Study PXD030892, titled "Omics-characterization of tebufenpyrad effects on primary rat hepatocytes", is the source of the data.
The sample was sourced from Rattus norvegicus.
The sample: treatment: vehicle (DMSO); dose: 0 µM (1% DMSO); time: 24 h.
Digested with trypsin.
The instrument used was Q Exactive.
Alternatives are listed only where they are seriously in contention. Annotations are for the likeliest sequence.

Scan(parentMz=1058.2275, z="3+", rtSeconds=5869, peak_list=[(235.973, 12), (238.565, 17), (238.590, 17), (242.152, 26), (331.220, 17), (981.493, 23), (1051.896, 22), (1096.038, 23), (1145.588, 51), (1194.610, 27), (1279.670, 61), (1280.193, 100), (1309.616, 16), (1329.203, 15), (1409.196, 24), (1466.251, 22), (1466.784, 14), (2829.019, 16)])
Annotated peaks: 242.152 [b2] | 331.220 [y2] | 981.493 [y16^2] | 1051.896 [precursor-18^3] | 1194.610 [y20^2] | 1279.670 [y22^2] | 1329.203 [y23^2] | 1409.196 [y24^2]
Candidate peptides:
* QILC[+57.0215]VGLVVLDIINVVDKYPEEDTDRR with an M+1 precursor, 0.45
* QILC[+57.0215]VGLVVLDIIN[+0.9840]VVDKYPEEDTDRR, 0.05
A deamidated peptide is hard to tell from a heavier isotope of the unmodified one.
Observed mass: 3171.661 Da (M+1 peak)